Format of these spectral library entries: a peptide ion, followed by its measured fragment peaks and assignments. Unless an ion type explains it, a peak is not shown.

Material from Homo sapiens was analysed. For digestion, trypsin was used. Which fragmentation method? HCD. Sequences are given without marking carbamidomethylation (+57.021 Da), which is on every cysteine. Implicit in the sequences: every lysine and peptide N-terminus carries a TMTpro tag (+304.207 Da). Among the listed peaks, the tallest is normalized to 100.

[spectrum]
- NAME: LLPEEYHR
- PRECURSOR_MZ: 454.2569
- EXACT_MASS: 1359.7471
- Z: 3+
│ Ion m/z │ I(rel) │ Annotation │
│ 110.071 │ 21.4 │ immonium H │
│ 112.087 │ 2.1 │ immonium R-NH3 │
│ 136.076 │ 6.7 │ immonium Y │
│ 156.592 │ 2.8 │ y2++ │
│ 157.108 │ 1.0 │ y1-H2O │
│ 158.092 │ 3.3 │ y1-NH3 │
│ 175.119 │ 30.9 │ y1 │
│ 199.108 │ 11.1 │ int PE-CO │
│ 227.103 │ 8.9 │ int PE │
│ 238.124 │ 2.0 │ y3++ │
│ 273.134 │ 1.3 │ int YH-CO │
│ 293.640 │ 2.2 │ y4-H2O++ │
│ 294.167 │ 1.1 │ y2-H2O │
│ 295.151 │ 8.0 │ y2-NH3 │
│ 301.129 │ 4.1 │ int YH │
│ 305.215 │ 19.3 │ cleaved tag │
│ 312.178 │ 9.1 │ y2 │
│ 356.145 │ 4.9 │ int PEE │
│ 358.160 │ 1.1 │ y5-H2O++ │
│ 390.304 │ 28.0 │ a1 │
│ 412.162 │ 1.1 │ int EYH-H2O │
│ 415.693 │ 8.4 │ y6++ │
│ 418.299 │ 100.0 │ b1 │
│ 430.173 │ 1.9 │ int EYH │
│ 458.214 │ 3.0 │ y3-NH3 │
│ 475.241 │ 18.2 │ y3 │
│ 503.388 │ 5.9 │ a2 │
│ 519.210 │ 1.5 │ int PEEY │
│ 531.383 │ 46.9 │ b2 │
│ 586.272 │ 5.1 │ y4-H2O │
│ 587.260 │ 2.7 │ y4-NH3 │
│ 604.282 │ 30.4 │ y4 │
│ 656.269 │ 1.9 │ int PEEYH │
│ 715.314 │ 9.3 │ y5-H2O │
│ 733.325 │ 33.0 │ y5 │
│ 757.478 │ 3.0 │ b4 │
│ 812.364 │ 1.4 │ y6-H2O │
│ 813.352 │ 2.9 │ y6-NH3 │
│ 830.378 │ 32.9 │ y6 │
│ 886.522 │ 1.2 │ b5 │
Posterior probability: 0.99